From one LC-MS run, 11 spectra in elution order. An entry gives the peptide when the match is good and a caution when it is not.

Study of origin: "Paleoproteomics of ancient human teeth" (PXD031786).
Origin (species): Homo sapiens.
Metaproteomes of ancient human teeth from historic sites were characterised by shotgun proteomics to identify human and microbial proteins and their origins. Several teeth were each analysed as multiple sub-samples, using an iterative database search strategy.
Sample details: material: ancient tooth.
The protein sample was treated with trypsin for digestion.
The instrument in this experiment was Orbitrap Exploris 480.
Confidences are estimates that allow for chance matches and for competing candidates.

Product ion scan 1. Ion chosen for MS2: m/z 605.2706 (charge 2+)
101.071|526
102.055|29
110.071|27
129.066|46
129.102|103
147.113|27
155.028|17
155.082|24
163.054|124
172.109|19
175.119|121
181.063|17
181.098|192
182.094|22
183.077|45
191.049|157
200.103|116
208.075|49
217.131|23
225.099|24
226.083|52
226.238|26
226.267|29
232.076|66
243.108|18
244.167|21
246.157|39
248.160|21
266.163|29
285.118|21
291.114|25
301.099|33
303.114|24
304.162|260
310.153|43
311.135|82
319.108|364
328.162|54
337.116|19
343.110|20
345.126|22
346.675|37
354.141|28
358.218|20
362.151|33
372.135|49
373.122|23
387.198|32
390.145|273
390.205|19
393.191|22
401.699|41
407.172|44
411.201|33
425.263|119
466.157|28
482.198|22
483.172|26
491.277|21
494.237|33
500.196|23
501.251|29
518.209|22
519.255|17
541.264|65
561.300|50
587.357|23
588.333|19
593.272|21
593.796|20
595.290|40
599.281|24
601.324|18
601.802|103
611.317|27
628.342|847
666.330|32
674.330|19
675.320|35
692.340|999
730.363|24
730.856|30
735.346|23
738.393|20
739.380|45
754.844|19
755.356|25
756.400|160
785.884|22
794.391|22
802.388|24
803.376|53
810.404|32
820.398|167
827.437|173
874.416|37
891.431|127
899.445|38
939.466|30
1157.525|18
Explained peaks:
ion	m/z
immonium Q	101.071
a2	163.054
y1	175.119
b2	191.049
y2	246.157
a3	291.114
b3-H2O	301.099
int(CQA)	303.114
b3	319.108
int(QAQ)	328.162
y6^2	346.675
a4	362.151
b4-H2O	372.135
b4-NH3	373.122
b4	390.145
y3	393.191
y7-H2O^2	401.699
y4	494.237
b5-H2O	500.196
y9-H2O^2	501.251
b5	518.209
y5	595.290
y6-CH4SO	628.342
y6-H2O	674.330
y6-NH3	675.320
y6	692.340
y7-CH4SO	756.400
y7-H2O	802.388
y7-NH3	803.376
y7	820.398
y8-CH4SO	827.437
y8-NH3	874.416
y8	891.431
Candidates, best first:
1. SCQAQPTTM(ox)AR, probability 99%
Elemental formula: C46H80N16O18S2
Matched intensity: 64%
Taxon: Bos taurus
Measured neutral mass: 1208.527 Da

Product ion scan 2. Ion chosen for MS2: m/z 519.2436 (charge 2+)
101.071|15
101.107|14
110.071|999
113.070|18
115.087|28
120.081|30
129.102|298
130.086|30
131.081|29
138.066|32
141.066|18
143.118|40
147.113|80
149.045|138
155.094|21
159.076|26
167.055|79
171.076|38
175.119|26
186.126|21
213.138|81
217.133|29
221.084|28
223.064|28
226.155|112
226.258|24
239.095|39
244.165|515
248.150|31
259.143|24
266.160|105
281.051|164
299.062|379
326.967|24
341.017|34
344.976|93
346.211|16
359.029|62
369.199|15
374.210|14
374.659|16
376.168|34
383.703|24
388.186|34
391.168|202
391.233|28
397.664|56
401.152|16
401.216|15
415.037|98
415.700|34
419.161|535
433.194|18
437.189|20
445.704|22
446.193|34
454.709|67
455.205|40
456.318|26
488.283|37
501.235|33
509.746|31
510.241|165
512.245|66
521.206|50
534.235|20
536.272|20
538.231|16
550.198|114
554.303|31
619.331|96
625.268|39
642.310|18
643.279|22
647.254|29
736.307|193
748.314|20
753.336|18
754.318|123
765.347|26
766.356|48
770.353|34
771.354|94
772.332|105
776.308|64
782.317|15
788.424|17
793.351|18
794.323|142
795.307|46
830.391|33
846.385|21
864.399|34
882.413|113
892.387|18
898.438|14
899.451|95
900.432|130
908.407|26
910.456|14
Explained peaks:
ion	m/z
immonium K	101.107
immonium H	110.071
immonium F	120.081
y1-H2O	129.102
y1-NH3	130.086
y1	147.113
y2-H2O	226.155
y2	244.165
b2-H2O	248.150
b2	266.160
y3-NH3	374.210
int(MPF)	376.168
a3	391.168
y3	391.233
b6^2	397.664
b3-H2O	401.152
b3	419.161
b7-H2O^2	437.189
b7^2	446.193
y4	488.283
parent-H2O^2	510.241
b4	550.198
y5	619.331
b5	647.254
y6-H2O	754.318
y6	772.332
b6-H2O	776.308
b6	794.323
y7-H2O	882.413
y7	900.432
Candidates, best first:
1. HKEMPFPK plus an aluminium ion in place of three protons (+23.958 Da), site not determined, probability 90%
Taxon: Bos taurus
Measured neutral mass: 1036.473 Da

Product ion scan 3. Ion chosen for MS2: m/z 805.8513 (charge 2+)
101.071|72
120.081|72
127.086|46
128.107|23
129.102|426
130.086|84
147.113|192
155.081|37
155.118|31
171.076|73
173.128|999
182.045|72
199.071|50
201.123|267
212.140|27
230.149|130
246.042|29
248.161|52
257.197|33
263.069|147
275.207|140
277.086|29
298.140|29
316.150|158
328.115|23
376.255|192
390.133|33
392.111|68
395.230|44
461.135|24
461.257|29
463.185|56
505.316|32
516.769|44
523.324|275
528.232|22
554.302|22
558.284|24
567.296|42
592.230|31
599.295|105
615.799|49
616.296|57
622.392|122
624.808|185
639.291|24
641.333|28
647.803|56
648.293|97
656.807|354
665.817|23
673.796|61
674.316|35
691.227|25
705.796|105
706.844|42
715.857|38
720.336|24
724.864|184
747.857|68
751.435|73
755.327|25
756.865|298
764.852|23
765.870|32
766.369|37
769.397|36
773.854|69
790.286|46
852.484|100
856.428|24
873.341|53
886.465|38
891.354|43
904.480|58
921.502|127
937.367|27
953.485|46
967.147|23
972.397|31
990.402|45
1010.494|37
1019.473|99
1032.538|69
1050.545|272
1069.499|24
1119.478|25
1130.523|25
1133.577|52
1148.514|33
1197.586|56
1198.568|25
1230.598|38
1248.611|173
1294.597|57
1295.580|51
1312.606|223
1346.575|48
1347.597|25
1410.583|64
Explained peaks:
ion	m/z
immonium F	120.081
y1-H2O	129.102
y1-NH3	130.086
y1	147.113
a2	173.128
b2	201.123
int(TK-H2O)	212.140
int(TK)	230.149
y2-H2O	257.197
int(DM(ox))	263.069
y2	275.207
int(M(ox)E)	277.086
b3-H2O	298.140
b3	316.150
y3	376.255
int(DM(ox)E)	392.111
y8-H3PO4^2	461.257
b4	463.185
y4-H2O	505.316
y4	523.324
b5-CH4SO	528.232
b5	592.230
y10-H3PO4^2	599.295
y5	622.392
y11-H3PO4^2	656.807
y11-CH4SO^2	673.796
y11^2	705.796
y6	751.435
y12^2	755.327
parent-H3PO4^2	756.865
parent-CH4SO^2	773.854
y7	852.484
y8-H3PO4	921.502
b9-H3PO4	990.402
y8	1019.473
y9-H3PO4	1050.545
y9	1148.514
y10-H3PO4	1197.586
y11-H3PO4	1312.606
y11	1410.583
Candidates, best first:
1. TVDM(ox)ES(ph)TEVFTKK, probability 95%
Elemental formula: C65H108N15O28PS
Matched intensity: 67%
Taxon: Bos taurus
Measured neutral mass: 1609.688 Da

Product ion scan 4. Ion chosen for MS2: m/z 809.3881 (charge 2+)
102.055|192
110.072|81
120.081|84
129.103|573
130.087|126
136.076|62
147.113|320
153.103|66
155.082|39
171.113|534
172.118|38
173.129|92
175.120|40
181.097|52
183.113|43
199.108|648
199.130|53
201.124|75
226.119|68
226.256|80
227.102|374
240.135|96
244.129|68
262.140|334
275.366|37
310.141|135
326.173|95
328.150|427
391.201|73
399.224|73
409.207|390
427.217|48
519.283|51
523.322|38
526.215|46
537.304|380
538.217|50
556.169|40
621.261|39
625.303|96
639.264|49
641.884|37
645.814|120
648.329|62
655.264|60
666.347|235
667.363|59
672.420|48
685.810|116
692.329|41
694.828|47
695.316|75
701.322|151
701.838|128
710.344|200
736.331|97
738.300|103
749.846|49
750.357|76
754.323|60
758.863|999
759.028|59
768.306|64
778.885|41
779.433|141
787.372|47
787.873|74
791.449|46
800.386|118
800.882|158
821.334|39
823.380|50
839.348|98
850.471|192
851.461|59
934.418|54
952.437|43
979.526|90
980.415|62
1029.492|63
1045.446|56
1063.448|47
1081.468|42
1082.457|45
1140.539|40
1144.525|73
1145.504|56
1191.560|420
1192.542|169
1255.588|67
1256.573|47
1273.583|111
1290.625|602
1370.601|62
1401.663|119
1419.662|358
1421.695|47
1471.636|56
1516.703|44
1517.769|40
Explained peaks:
ion	m/z
immonium E	102.055
immonium F	120.081
y1-H2O	129.103
y1-NH3	130.087
y1	147.113
a2	171.113
a2 isotope	172.118
b2-H2O	181.097
b2	199.108
int(PE)	227.102
y2-H2O	244.129
y2	262.140
b3-H2O	310.141
int(PEV)	326.173
b3	328.150
y3-H2O	391.201
a4	399.224
y3	409.207
b4	427.217
y4	537.304
int(PEVD(-h2o)D)	538.217
b6-H2O	621.261
b6	639.264
y11^2	645.814
y5-H2O	648.329
y5	666.347
y12-H2O^2	701.322
y12^2	710.344
b13^2	736.331
y13-H2O^2	749.846
y13-NH3^2	750.357
y13^2	758.863
b7	768.306
y6	779.433
parent-H2O^2	800.386
parent-NH3^2	800.882
b8-H2O	821.334
b8	839.348
y7	850.471
b9-H2O	934.418
b9	952.437
y8	979.526
b10-H2O	1063.448
b10	1081.468
y10	1191.560
b11-NH3	1192.542
y11-NH3	1273.583
y11	1290.625
y12-H2O	1401.663
y12	1419.662
y13	1516.703
Candidates, best first:
1. TPEVD(-h2o)DEALEKFDK, probability 45%
2. TPEVDD(-h2o)EALEKFDK, probability 45%
The doubt is over which residue is modified.
Taxon: Bos taurus
Measured neutral mass: 1616.762 Da

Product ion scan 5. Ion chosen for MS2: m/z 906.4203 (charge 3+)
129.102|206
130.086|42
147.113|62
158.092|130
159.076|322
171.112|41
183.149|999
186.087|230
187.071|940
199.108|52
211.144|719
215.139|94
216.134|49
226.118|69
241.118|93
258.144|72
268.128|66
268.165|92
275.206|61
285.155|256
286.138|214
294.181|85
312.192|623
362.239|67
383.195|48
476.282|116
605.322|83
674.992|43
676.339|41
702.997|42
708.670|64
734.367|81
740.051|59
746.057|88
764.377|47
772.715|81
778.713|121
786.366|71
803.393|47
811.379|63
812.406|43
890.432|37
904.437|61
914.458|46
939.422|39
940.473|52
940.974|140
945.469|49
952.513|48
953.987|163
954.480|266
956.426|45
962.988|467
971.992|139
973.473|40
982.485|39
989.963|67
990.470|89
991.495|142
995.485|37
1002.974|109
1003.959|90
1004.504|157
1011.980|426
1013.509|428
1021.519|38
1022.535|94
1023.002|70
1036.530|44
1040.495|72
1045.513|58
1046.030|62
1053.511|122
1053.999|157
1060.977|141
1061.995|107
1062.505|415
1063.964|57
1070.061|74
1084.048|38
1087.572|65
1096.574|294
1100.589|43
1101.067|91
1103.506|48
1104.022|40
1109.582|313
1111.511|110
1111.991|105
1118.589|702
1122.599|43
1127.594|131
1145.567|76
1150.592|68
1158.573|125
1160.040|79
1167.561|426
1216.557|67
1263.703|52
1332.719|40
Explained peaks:
ion	m/z
y1-H2O	129.102
y1-NH3	130.086
y1	147.113
a2	158.092
b2	186.087
b3-NH3	268.128
int(AVP)	268.165
y2	275.206
b3	285.155
int(PIT-H2O)	294.181
int(PIT)	312.192
y3	362.239
y4	476.282
y5	605.322
y6	734.367
y7-H3PO4	803.393
y20^3	811.379
y8-H3PO4	904.437
y17-H3PO4^2	1011.980
y18-H3PO4^2	1062.505
b19-H2O^2	1111.991
y20-H3PO4^2	1167.561
y20^2	1216.557
Candidates, best first:
1. NAVPITPTLNREQLS(ph)TS(ph)EENSKK at M+1, probability 65%
2. N(deam)AVPITPT(ph)LNREQLSTS(ph)EENSKK, probability 10%
3. NAVPITPTLNREQLS(ph)T(ph)SEENSKK at M+1, probability 10%
4. anything else, probability 15%
Taxon: Bos taurus
Measured neutral mass: 2716.239 Da (M+1 peak)

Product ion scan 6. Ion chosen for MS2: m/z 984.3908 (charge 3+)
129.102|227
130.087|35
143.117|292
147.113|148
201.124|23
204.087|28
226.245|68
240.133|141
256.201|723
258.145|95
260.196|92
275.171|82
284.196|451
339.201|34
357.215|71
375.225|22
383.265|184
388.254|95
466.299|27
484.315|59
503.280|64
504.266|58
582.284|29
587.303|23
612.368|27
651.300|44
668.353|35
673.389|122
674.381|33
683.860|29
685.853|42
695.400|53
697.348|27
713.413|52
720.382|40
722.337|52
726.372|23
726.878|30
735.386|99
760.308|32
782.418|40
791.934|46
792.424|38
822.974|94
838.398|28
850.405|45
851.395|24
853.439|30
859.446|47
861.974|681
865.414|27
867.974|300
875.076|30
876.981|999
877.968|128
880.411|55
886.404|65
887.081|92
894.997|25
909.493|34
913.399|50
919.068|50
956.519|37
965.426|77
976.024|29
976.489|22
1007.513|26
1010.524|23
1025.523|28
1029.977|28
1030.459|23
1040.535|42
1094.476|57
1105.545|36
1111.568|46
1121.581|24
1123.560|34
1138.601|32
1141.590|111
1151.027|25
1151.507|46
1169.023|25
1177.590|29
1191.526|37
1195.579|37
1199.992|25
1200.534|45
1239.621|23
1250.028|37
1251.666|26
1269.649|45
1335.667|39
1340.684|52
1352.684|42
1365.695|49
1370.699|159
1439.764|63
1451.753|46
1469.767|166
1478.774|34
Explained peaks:
ion	m/z
y1-H2O	129.102
y1-NH3	130.087
y1	147.113
b2-H2O	240.133
b2	258.145
y2	260.196
b3-H2O	339.201
b3	357.215
y3	375.225
y4	504.266
b5-H2O	582.284
y5-CH4SO	587.303
y5	651.300
y6	722.337
y7	850.405
y8	965.426
b9-H3PO4	1025.523
y9	1094.476
b10-H3PO4	1138.601
Candidates, best first:
1. EKVNELS(ph)KDIGS(ph)ES(ph)TEDQAM(ox)EDIK, probability 30%
2. EKVNELS(ph)KDIGSES(ph)T(ph)EDQAM(ox)EDIK, probability 20%
3. EKVNELSKDIGS(ph)ES(ph)T(ph)EDQAM(ox)EDIK, probability 15%
4. EKVNELS(ph)KDIGS(ph)EST(ph)EDQAM(ox)EDIK, probability 10%
5. anything else, probability 25%
The doubt is over which residue is modified.
Measured neutral mass: 2950.151 Da

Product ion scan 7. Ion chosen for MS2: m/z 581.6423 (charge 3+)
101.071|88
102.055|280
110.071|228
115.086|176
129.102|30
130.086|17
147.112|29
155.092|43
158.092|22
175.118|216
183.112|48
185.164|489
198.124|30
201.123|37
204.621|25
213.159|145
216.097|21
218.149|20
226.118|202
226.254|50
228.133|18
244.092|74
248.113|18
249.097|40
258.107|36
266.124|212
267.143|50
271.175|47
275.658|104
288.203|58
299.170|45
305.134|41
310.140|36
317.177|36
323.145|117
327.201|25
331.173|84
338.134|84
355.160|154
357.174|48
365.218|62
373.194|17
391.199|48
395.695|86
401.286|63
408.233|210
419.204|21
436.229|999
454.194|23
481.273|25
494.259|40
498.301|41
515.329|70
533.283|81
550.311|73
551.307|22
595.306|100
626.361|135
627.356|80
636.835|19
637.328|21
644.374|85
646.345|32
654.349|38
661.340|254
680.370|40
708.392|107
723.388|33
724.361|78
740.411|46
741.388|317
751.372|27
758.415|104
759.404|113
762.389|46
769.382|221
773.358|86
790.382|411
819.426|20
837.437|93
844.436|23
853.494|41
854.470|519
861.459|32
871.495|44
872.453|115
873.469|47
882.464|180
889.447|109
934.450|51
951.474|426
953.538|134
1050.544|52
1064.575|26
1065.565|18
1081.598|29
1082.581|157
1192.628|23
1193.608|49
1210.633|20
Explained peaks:
ion	m/z
immonium Q	101.071
immonium E	102.055
immonium H	110.071
y1-NH3	158.092
y1	175.118
int(VL-CO)	185.164
int(PQ-CO)	198.124
int(VL)	213.159
int(EN-CO)	216.097
int(PQ)	226.118
int(NL)	228.133
int(EN)	244.092
b2-H2O	248.113
b2-NH3	249.097
int(QE)	258.107
b2	266.124
b5^2	267.143
y2-NH3	271.175
y2	288.203
int(QGL)	299.170
b3-H2O	305.134
b3	323.145
b6^2	331.173
int(PQE)	355.160
int(QEV)	357.174
b7^2	395.695
y3	401.286
a4	408.233
b4-NH3	419.204
b4	436.229
int(LN(-nh3)EN)	454.194
y4-NH3	498.301
y4	515.329
b5	533.283
y5-H2O	626.361
y5	644.374
y11^2	654.349
b6	661.340
y6-NH3	724.361
y6	741.388
a7	762.389
b7-NH3	773.358
b7	790.382
y7-NH3	837.437
y7	854.470
a8	861.459
b8	889.447
y8	953.538
y9-H2O	1064.575
y9	1082.581
y10-H2O	1192.628
y10-NH3	1193.608
y10	1210.633
Candidates, best first:
1. HQGLPQEVLN(-nh3)ENLLR, probability 75%
2. anything else, probability 25%
Measured neutral mass: 1741.905 Da

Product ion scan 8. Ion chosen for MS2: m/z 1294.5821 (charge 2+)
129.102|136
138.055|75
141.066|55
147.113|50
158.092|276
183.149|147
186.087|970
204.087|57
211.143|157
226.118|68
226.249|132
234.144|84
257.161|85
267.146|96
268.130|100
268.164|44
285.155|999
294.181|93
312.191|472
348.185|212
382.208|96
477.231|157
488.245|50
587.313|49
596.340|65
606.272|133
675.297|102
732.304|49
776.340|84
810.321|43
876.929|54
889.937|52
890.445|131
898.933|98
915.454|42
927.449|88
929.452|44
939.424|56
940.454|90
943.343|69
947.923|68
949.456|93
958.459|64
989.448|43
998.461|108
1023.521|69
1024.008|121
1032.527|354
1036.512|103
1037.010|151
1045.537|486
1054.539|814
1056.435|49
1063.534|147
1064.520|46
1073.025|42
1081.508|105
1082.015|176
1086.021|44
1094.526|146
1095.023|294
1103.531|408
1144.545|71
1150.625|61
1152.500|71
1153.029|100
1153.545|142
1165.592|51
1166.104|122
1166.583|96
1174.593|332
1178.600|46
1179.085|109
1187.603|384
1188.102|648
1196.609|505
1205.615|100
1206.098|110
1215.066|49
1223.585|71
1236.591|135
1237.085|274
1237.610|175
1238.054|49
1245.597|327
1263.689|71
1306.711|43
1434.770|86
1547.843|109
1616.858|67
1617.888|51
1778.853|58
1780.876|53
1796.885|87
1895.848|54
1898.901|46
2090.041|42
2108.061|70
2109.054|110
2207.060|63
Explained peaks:
ion	m/z
y1-H2O	129.102
y1	147.113
a2	158.092
b2	186.087
y2	234.144
a3	257.161
b3-H2O	267.146
b3-NH3	268.130
int(AVP)	268.164
b3	285.155
int(PIT-H2O)	294.181
int(PIT)	312.191
y3	348.185
b4	382.208
y4	477.231
b6	596.340
y5	606.272
y6-H3PO4	675.297
y7-H3PO4	776.340
y8-H3PO4	943.343
y16-H3PO4^2	947.923
y17-H3PO4^2	998.461
y19-H3PO4^2	1103.531
y19^2	1152.500
parent-H3PO4^2	1245.597
b12	1306.711
b13	1434.770
b14	1547.843
b15-H3PO4	1616.858
Candidates, best first:
1. NAVPITPTLNREQLS(ph)TS(ph)EENSK, probability 90%
2. NAVPITPTLNREQLS(ph)T(ph)SEENSK, probability 10%
The doubt is over which residue is modified.
Elemental formula: C101H172N30O45P2
Matched intensity: 38%
Taxon: Bos taurus
Measured neutral mass: 2587.150 Da

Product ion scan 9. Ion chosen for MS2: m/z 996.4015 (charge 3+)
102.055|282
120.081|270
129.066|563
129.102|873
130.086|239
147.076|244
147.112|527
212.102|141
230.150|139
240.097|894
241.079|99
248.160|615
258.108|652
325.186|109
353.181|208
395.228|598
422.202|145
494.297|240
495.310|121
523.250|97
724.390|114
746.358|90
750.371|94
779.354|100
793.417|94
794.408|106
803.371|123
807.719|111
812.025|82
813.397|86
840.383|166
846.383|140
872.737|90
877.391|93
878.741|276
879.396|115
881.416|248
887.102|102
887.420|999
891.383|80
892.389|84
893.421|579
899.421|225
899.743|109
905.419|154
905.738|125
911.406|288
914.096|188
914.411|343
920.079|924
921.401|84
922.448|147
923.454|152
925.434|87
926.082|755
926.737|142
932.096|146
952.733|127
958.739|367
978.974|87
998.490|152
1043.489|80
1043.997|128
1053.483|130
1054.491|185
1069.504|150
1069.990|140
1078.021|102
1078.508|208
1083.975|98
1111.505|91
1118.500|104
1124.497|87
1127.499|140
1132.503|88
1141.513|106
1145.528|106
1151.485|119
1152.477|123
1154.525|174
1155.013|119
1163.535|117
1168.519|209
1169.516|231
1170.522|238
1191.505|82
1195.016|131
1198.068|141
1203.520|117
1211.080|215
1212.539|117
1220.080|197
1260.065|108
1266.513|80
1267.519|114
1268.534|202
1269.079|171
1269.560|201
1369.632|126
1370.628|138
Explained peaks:
ion	m/z
a1	102.055
immonium F	120.081
y1-H2O	129.102
y1-NH3	130.086
y1	147.112
y2-H2O	230.150
b2-H2O	240.097
b2-NH3	241.079
y2	248.160
b2	258.108
b3-H2O	353.181
y3	395.228
y4	494.297
y6	724.390
y7	891.383
y7 isotope	892.389
y15^2	905.419
y8-H3PO4	922.448
y8-H3PO4 isotope	923.454
y9-H3PO4	1053.483
y10-H3PO4	1168.519
y10-H3PO4 isotope	1169.516
y10-H3PO4 2nd isotope	1170.522
Candidates, best first:
1. EQLS(ph)TS(ph)EENSKKTVDMES(ph)TEVFTK, probability 25%
2. EQLS(ph)T(ph)SEENSKKTVDMES(ph)TEVFTK, probability 15%
3. EQLST(ph)S(ph)EENSKKTVDMES(ph)TEVFTK, probability 15%
4. EQLS(ph)TSEENSKKT(ph)VDMES(ph)TEVFTK, probability 10%
5. anything else, probability 35%
The doubt is over which residue is modified.
Measured neutral mass: 2986.183 Da

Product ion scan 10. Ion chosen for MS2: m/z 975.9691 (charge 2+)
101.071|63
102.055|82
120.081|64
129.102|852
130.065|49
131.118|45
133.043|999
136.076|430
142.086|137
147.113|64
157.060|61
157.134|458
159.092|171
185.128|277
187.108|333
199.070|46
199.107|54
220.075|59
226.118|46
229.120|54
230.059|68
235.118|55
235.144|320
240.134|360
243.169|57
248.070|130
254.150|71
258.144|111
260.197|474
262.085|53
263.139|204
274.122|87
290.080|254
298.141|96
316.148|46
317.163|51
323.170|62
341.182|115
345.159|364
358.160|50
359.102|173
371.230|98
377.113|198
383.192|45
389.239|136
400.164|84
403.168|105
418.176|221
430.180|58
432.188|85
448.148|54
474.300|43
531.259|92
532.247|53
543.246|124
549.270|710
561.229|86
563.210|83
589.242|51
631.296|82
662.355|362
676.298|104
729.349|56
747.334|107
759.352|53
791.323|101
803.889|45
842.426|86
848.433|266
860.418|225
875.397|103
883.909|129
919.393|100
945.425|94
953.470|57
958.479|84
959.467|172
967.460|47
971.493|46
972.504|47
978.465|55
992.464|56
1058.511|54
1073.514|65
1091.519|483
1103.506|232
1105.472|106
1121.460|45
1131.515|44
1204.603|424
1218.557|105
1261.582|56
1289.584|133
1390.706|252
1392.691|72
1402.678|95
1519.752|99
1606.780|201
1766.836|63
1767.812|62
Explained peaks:
ion	m/z
immonium Q	101.071
immonium E	102.055
immonium C(cam)	133.043
a2	157.134
immonium W	159.092
b2	185.128
int(C(cam)S-CO)	220.075
int(LD)	229.120
int(C(cam)S-H2O)	230.059
int(EK-H2O)	240.134
y2-NH3	243.169
int(C(cam)S)	248.070
int(EK)	258.144
y2	260.197
int(C(cam)E-CO)	262.085
int(LC(cam))	274.122
int(C(cam)E)	290.080
int(EK(cm)-H2O)	298.141
int(EK(cm))	316.148
a3	317.163
b3	345.159
int(C(cam)SE-H2O)	359.102
y3-H2O	371.230
int(C(cam)SE)	377.113
y3	389.239
int(C(cam)EK-H2O)	400.164
int(C(cam)EK)	418.176
b4	432.188
y4-H2O	531.259
y4-NH3	532.247
b9-H2O^2	543.246
y4	549.270
b5	561.229
int(C(cam)SEK(cm))	563.210
int(WLC(cam)E)	589.242
y5	662.355
b6	747.334
y12^2	803.889
y6	848.433
b7	860.418
y13-NH3^2	875.397
y13^2	883.909
y7-H2O	958.479
y7-NH3	959.467
parent-NH3^2	967.460
y8-H2O	1073.514
y8	1091.519
b9	1103.506
y9	1204.603
a10	1261.582
b10	1289.584
y10	1390.706
b11	1402.678
y11	1519.752
y12	1606.780
Candidates, best first:
1. ALC(cam)SEK(cm)LDQWLC(cam)EKL, probability 75%
2. anything else, probability 25%
Measured neutral mass: 1949.924 Da

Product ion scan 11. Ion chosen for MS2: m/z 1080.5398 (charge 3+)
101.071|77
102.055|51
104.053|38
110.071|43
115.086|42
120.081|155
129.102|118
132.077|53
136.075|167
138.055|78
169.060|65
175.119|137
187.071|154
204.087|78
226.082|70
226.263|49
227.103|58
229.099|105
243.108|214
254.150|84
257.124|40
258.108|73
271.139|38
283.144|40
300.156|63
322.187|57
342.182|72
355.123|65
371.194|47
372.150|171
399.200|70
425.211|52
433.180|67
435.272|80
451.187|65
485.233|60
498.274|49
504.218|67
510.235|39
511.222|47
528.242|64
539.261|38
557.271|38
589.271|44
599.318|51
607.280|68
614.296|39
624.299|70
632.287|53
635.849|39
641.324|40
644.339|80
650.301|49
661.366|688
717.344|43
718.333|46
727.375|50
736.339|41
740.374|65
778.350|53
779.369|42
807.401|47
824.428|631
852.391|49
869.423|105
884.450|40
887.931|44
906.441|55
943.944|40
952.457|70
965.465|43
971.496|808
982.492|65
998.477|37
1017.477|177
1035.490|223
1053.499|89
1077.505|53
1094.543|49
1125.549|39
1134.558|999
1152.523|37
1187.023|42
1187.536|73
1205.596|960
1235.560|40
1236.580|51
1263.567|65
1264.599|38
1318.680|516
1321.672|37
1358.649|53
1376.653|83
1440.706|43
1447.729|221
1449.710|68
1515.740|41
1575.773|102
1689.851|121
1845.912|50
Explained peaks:
ion	m/z
immonium Q	101.071
a1	102.055
immonium M	104.053
immonium H	110.071
immonium F	120.081
immonium Y	136.075
b2-H2O	169.060
y1	175.119
b2	187.071
int(PE)	227.103
int(NQ)	243.108
int(QQ)	257.124
int(QE)	258.108
int(GVN)	271.139
b3	300.156
y2	322.187
int(KEP(ox))	371.194
int(NQE)	372.150
int(GVNQ)	399.200
y3	435.272
int(NQEL)	485.233
b11-H2O^2	632.287
y5-NH3	644.339
y5	661.366
b13-H2O^2	717.344
y6-NH3	807.401
y6	824.428
b16-H2O^2	887.931
b17-H2O^2	952.457
y7	971.496
b10	1134.558
y9	1205.596
b11-H2O	1263.567
y10	1318.680
b12-H2O	1376.653
y11	1447.729
y12	1575.773
y15	1845.912
Candidates, best first:
1. EGIHAQQKEP(ox)M(ox)IGVNQELAYFYPELFR, probability 25%
2. EGIH(ox)AQQKEPM(ox)IGVNQELAYFYPELFR, probability 5%
3. anything else, probability 70%
The doubt is over which residue is modified.
Measured neutral mass: 3238.598 Da